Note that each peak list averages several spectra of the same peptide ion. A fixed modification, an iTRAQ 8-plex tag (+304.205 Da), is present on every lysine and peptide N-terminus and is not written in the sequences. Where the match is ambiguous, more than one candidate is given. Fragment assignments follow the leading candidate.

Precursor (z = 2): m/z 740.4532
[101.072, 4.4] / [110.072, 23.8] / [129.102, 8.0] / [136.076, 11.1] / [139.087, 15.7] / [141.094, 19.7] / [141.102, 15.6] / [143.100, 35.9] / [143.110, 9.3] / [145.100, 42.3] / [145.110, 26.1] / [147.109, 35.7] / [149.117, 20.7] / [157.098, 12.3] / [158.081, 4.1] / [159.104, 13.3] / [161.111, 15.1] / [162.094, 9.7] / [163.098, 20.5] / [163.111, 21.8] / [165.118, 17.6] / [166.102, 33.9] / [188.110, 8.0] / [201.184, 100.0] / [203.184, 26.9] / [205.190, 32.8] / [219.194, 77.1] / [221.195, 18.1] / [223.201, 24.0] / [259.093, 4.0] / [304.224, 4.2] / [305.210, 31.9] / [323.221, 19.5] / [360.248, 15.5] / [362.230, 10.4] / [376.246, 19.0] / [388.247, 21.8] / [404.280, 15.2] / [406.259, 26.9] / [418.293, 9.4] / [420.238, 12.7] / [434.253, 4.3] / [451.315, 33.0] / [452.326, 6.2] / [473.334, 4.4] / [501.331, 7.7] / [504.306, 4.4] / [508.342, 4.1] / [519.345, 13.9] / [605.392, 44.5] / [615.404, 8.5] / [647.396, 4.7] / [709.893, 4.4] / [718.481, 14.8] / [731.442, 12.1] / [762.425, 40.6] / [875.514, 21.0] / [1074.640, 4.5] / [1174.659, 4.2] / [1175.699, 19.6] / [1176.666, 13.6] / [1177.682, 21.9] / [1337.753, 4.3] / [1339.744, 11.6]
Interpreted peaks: 451.315 = y1 +K; 508.342 = y2 +G; 605.392 = y3 +P; 718.481 = y4 +L; 1074.640 = y7 +IQD; 406.259 = b1 +T; 519.345 = b2 +I; 647.396 = b3 +Q; 762.425 = b4 +D; 875.514 = b5 +L; 501.331 = b2-H2O; 731.442 = precursor-H2O++; 101.072 = immonium Q; 305.210 = intact tag; 452.326 = y1 isotope
Candidate: TIQDLPGK
Reliability: high
Modified residues: only the fixed ones | Chemical formula: C52[13C]14H114N16[15N]2O19 | Calculated mass: 1478.8918 Da | Cleavages seen: 7 of 7 | Protein: Alpha-2-macroglobulin (yfhM, P76578)

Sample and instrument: The sample is from Escherichia coli. Spectra were acquired by HCD fragmentation.